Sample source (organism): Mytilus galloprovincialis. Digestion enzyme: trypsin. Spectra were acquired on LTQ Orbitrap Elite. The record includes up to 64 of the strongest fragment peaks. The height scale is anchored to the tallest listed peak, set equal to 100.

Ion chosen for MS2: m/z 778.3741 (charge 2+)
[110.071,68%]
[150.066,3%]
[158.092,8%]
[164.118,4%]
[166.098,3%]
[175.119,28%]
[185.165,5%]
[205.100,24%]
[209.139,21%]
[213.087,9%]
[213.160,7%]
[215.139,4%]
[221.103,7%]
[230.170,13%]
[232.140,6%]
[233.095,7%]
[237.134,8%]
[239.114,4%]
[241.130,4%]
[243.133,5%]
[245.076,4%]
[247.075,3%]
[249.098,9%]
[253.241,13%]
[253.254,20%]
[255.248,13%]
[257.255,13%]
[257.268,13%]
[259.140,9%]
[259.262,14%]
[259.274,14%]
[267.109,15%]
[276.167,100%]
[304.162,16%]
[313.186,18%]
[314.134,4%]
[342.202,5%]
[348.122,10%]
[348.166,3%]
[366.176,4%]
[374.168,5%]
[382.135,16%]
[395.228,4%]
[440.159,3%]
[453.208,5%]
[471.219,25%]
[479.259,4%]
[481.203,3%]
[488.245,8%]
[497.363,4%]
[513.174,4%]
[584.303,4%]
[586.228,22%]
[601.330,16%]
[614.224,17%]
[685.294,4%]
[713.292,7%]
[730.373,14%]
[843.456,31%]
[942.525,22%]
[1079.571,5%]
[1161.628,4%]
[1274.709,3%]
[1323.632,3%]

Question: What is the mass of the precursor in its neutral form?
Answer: The neutral mass is 1554.734 Da, from (m/z − 1.00728) × 2.

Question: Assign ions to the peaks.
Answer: 175.119 [y1 +R]; 276.167 [y2 +T]; 488.245 [y4 +PD]; 601.330 [y5 +L]; 730.373 [y6 +E]; 843.456 [y7 +I]; 942.525 [y8 +V]; 233.095 [b2 +TM]; 348.122 [b3 +D]; 614.224 [b5 +EH]; 713.292 [b6 +V]; 158.092 [y1-NH3]; 259.140 [y2-NH3]; 374.168 [y3-NH3]; 471.219 [y4-NH3]; 584.303 [y5-NH3]; 205.100 [a2]; 586.228 [a5]; 685.294 [a6]; 185.165 [internal VI-CO]; 209.139 [internal HV-CO]; 213.087 [internal PD]; 213.160 [internal VI]; 215.139 [internal IE-CO]; 237.134 [internal HV]; 239.114 [internal EH-CO]; 243.133 [internal IE]; 245.076 [internal DE]; 247.075 [internal MD]; 249.098 [internal EH-H2O]; 267.109 [internal EH]; 314.134 [internal PDT]; 342.202 [internal VIE]; 348.166 [internal EHV-H2O]; 366.176 [internal EHV]; 382.135 [internal DEH]; 479.259 [internal EHVI]; 481.203 [internal DEHV]; 513.174 [internal MDEH]; 110.071 [immonium H]

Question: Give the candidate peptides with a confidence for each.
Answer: TMDEHVIELPDTR (0.99)

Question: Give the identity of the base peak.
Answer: The ion at m/z 276.167 is y2, corresponding to the last 2 residues (TR), charge 1+.

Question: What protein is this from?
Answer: Vitellogenin (MGAL_10B083961, A0A8B6F3S5), residues 2267 to 2279.